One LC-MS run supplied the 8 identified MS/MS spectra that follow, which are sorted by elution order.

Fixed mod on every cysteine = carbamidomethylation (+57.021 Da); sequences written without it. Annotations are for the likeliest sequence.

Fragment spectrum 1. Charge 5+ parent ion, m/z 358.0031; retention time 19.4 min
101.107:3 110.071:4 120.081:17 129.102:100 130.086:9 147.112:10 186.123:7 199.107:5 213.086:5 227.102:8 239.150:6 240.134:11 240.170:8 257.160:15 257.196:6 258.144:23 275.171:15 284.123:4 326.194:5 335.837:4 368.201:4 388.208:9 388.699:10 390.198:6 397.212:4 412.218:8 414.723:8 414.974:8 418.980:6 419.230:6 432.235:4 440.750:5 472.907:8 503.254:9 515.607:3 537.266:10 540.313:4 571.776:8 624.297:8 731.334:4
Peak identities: 147.11 = y1 +K | 275.17 = y2 +Q | 390.20 = y3 +D | 537.27 = y4 +F | 397.21 = y6^2 +QK | 503.25 = y8^2 +PD | 335.84 = y8^3 | 472.91 = y12^3 | 515.61 = y13^3 +K | 129.10 = y1-H2O | 130.09 = y1-NH3 | 257.16 = y2-H2O | 258.14 = y2-NH3 | 388.21 = y6-H2O^2 | 388.70 = y6-NH3^2 | 284.12 = int PEG | 412.22 = int KPEG | 624.30 = int PEGKPD | 731.33 = int PDQKFD | 101.11 = imm. K | 120.08 = imm. F
Call: IKKPEGKPDQKFDQK
How sure: almost certain
Lower-ranked matches: none close
Calculated mass: 1784.9785 Da
Mass error: +0.4 ppm
Share of listed intensity explained: 71%
Protein match: Matrin-3 (MATR3, P43243)
Taxon: Homo sapiens
Precursor neutral mass: 1784.979 Da

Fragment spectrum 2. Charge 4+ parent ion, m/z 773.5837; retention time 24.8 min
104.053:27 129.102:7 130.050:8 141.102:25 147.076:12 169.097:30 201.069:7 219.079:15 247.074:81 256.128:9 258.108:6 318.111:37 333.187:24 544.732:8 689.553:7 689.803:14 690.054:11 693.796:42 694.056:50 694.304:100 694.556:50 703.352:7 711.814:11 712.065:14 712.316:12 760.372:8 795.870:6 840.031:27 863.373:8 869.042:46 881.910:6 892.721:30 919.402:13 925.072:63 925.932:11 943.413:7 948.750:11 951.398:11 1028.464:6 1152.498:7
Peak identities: 333.19 = y3 +TGR | 951.40 = y9 | 544.73 = y10^2 +H | 693.80 = y14^2 | 943.41 = y18^2 | 1028.46 = y20^2 +GL | 840.03 = y25^3 | 869.04 = y26^3 +S | 892.72 = y27^3 +A | 925.07 = y28^3 +P | 694.06 = y28^4 | 948.75 = y29^3 +A | 711.81 = y29^4 | 247.07 = b2 +MD | 318.11 = b3 +A | 219.08 = a2 | 141.10 = int AP-CO | 169.10 = int AP | 256.13 = int PAS | 258.11 = int QE | 104.05 = imm. M | 694.30 = y28^4 iso1 | 694.56 = y28^4 iso2 | 712.07 = y29^4 iso1 | 712.32 = y29^4 iso2
Call: MDAPASGSACSGLNKQEPGGSHGSETEDTGR selected as M+1
How sure: highly likely
Lower-ranked matches: none close
Calculated mass: 3089.3051 Da
Share of listed intensity explained: 85%
Protein match: G patch domain-containing protein 8 (GPATCH8, Q9UKJ3)
Taxon: Homo sapiens
Precursor neutral mass: 3090.306 Da (M+1 peak)

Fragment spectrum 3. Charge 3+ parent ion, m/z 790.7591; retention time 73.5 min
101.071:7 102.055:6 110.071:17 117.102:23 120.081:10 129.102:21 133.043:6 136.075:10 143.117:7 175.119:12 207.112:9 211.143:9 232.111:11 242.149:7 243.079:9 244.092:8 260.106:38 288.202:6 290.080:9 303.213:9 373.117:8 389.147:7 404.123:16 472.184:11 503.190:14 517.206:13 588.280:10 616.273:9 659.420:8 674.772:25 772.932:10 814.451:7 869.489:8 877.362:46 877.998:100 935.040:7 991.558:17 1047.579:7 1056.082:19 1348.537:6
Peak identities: 303.21 = y2 +RK | 659.42 = y5 +IKD | 772.93 = y13^2 | 878.00 = y15^2 +PI | 991.56 = y17^2 +NI | 1056.08 = y18^2 +E | 260.11 = b2 +VC | 389.15 = b3 +E | 503.19 = b4 +N | 616.27 = b5 +I | 129.10 = y1-H2O | 869.49 = y15-NH3^2 | 232.11 = a2 | 588.28 = a5 | 211.14 = int IP | 244.09 = int EN | 290.08 = int CE | 404.12 = int CEN | 517.21 = int CENI | 102.06 = imm. E | 133.04 = imm. C(cam)
Call: VCENIPIVLCGNKVDIKDRK
How sure: highly likely
Lower-ranked matches: none close
Calculated mass: 2369.2559 Da
Mass error: -0.2 ppm
Share of listed intensity explained: 60%
Protein match: GTP-binding nuclear protein Ran (RAN, P62826)
Taxon: Homo sapiens
Precursor neutral mass: 2369.255 Da

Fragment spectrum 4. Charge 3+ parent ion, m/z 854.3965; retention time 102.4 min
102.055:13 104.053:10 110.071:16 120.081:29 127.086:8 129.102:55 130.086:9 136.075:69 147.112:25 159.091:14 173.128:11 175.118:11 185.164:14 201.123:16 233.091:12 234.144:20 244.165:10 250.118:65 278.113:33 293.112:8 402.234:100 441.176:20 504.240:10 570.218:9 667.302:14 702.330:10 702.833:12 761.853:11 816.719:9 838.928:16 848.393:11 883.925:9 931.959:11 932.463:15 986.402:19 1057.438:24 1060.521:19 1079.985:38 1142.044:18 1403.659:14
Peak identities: 147.11 = y1 +K | 234.14 = y2 +S | 402.23 = y4 +PA | 838.93 = y15^2 | 931.96 = y16^2 +W | 1060.52 = y18^2 +EQ | 1142.04 = y19^2 +Y | 278.11 = b2 +NY | 441.18 = b3 +Y | 570.22 = b4 +E | 1079.99 = b17^2 | 129.10 = y1-H2O | 130.09 = y1-NH3 | 250.12 = a2 | 848.39 = prec-NH3^3 | 293.11 = int YE | 102.06 = imm. E | 104.05 = imm. M | 136.08 = imm. Y | 159.09 = imm. W | 932.46 = y16^2 iso1
Call: NYYEQWGKLTDCVVMRDPASK selected as M+1
How sure: highly likely
Lower-ranked matches: none close
Calculated mass: 2559.1886 Da
Share of listed intensity explained: 69%
Protein match: Heterogeneous nuclear ribonucleoproteins A2/B1 (HNRNPA2B1, P22626)
Taxon: Homo sapiens
Precursor neutral mass: 2560.168 Da (M+1 peak)

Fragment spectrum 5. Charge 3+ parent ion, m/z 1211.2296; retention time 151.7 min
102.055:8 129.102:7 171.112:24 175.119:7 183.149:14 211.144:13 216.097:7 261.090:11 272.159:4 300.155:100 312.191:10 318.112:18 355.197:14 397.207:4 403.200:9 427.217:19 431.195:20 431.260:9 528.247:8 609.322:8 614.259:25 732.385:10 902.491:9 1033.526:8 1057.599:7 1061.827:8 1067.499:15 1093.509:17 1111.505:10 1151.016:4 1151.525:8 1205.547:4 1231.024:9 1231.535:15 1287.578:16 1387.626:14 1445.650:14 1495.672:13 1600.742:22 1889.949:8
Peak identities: 431.26 = y4 | 732.39 = y7 +TAE | 902.49 = y9 +GI | 1033.53 = y10 +M | 1093.51 = y20^2 | 1287.58 = y23^2 +LCD | 1387.63 = y25^2 +SI | 1495.67 = y27^2 +TD | 171.11 = b2 +IG | 300.16 = b3 +E | 431.20 = b4 +M | 528.25 = b5 +P | 1445.65 = b13 | 1151.02 = b21^2 | 129.10 = y1-H2O | 272.16 = a3 | 403.20 = a4 | 183.15 = int PL-CO | 211.14 = int PL | 261.09 = int EM | 312.19 = int PLT | 318.11 = int GEM | 427.22 = int PLTD | 102.06 = imm. E | 1151.53 = b21^2 iso1
Call: IGEMPLTDSILCDGLTDAFHNCHMGITAENVAK selected as M+1
How sure: highly likely
Lower-ranked matches: none close
Calculated mass: 3629.6623 Da
Share of listed intensity explained: 70%
Protein match: Acetyl-CoA acetyltransferase, cytosolic (ACAT2, Q9BWD1)
Taxon: Homo sapiens
Precursor neutral mass: 3630.667 Da (M+1 peak)

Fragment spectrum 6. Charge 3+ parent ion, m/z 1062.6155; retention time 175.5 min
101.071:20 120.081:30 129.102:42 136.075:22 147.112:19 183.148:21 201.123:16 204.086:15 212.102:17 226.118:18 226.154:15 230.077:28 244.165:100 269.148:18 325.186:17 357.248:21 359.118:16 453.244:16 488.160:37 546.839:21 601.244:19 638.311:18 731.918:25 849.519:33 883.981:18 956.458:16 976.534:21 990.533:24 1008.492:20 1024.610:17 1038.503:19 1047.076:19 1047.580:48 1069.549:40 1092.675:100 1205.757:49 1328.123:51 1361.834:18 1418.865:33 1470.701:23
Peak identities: 147.11 = y1 +K | 244.17 = y2 +P | 357.25 = y3 +L | 1092.68 = y10 | 546.84 = y10^2 | 1205.76 = y11 +L | 1361.83 = y13 +GV | 1418.87 = y14 +G | 230.08 = b2 +ND | 359.12 = b3 +E | 488.16 = b4 +E | 601.24 = b5 +L | 956.46 = b8 +NKL | 1069.55 = b9 +L | 883.98 = b16^2 | 990.53 = b19^2 +GGV | 1047.08 = b20^2 +L | 129.10 = y1-H2O | 226.15 = y2-H2O | 201.12 = int VT | 212.10 = int PN | 325.19 = int LPN | 453.24 = int PNIQ | 101.07 = imm. Q | 1047.58 = b20^2 iso1
Call: NDEELNKLLGKVTIAQGGVLPNIQAVLLPK selected as M+1
How sure: highly likely
Lower-ranked matches: none close
Calculated mass: 3183.8231 Da
Share of listed intensity explained: 69%
Precursor neutral mass: 3184.825 Da (M+1 peak)

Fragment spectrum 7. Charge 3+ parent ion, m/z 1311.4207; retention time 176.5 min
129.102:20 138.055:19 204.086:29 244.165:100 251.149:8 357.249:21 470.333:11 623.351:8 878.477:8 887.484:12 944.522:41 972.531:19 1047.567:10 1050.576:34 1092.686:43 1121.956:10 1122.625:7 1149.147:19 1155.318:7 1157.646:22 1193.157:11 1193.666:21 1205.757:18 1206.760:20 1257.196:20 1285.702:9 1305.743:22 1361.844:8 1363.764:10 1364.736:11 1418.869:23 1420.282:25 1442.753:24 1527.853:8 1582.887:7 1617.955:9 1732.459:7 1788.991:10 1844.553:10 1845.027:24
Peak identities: 244.17 = y2 +PK | 357.25 = y3 +L | 470.33 = y4 +L | 1092.69 = y10 | 1205.76 = y11 +L | 1361.84 = y13 +GV | 1418.87 = y14 +G | 1617.96 = y16 +AQ | 251.15 = b2 +HL | 1047.57 = b9 | 887.48 = b15^2 | 972.53 = b17^2 +LG | 1050.58 = b19^2 +GV | 1157.65 = b21^2 +TI | 1193.16 = b22^2 +A | 1257.20 = b23^2 +Q | 1285.70 = b24^2 +G | 1363.76 = b26^2 +GV | 1420.28 = b27^2 +L | 1844.55 = b35^2 | 129.10 = y1-H2O | 878.48 = b15-H2O^2 | 1149.15 = b21-NH3^2 | 623.35 = int PNIQAV | 1193.67 = b22^2 iso1 | 1206.76 = y11 iso1
Call: HLQLAVRNDEELNKLLGGVTIAQGGVLPNIQAVLLPK selected as M+1
How sure: highly likely
Lower-ranked matches: none close
Calculated mass: 3930.2419 Da
Share of listed intensity explained: 70%
Protein match: Histone H2A type 2-B (H2AC21, Q8IUE6)
Taxon: Homo sapiens
Precursor neutral mass: 3931.240 Da (M+1 peak)

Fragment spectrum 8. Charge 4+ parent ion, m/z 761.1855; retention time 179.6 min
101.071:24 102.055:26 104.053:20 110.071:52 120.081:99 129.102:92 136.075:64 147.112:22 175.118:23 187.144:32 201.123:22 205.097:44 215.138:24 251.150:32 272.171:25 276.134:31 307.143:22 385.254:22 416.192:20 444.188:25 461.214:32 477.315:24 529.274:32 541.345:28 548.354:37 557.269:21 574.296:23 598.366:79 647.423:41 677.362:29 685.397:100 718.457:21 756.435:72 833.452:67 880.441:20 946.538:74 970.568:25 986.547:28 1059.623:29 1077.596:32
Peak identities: 175.12 = y1 +R | 272.17 = y2 +P | 385.25 = y3 +L | 541.35 = y5 +GV | 598.37 = y6 +G | 685.40 = y7 +S | 756.44 = y8 +A | 970.57 = y10 +TI | 251.15 = b2 +HI | 477.32 = b4 +LL | 548.35 = b5 +A | 647.42 = b6 +V | 718.46 = b7 +A | 986.55 = b18^2 | 1077.60 = b20-H2O^2 | 187.14 = int TI-CO | 201.12 = int VT | 215.14 = int TI | 101.07 = imm. Q | 102.06 = imm. E | 110.07 = imm. H
Call: HILLAVANDEELNQLLKGVTIASGGVLPR selected as M+1
How sure: highly likely
Lower-ranked matches: none close
Calculated mass: 3039.7081 Da
Share of listed intensity explained: 50%
Protein match: Core histone macro-H2A.2 (MACROH2A2, Q9P0M6)
Taxon: Homo sapiens
Precursor neutral mass: 3040.713 Da (M+1 peak)

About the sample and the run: This one is from Homo sapiens. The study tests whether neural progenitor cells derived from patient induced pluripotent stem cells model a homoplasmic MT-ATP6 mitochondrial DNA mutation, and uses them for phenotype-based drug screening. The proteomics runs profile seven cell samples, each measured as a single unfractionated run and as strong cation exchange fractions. The enzyme used for digestion was trypsin. Fragmentation technique: HCD.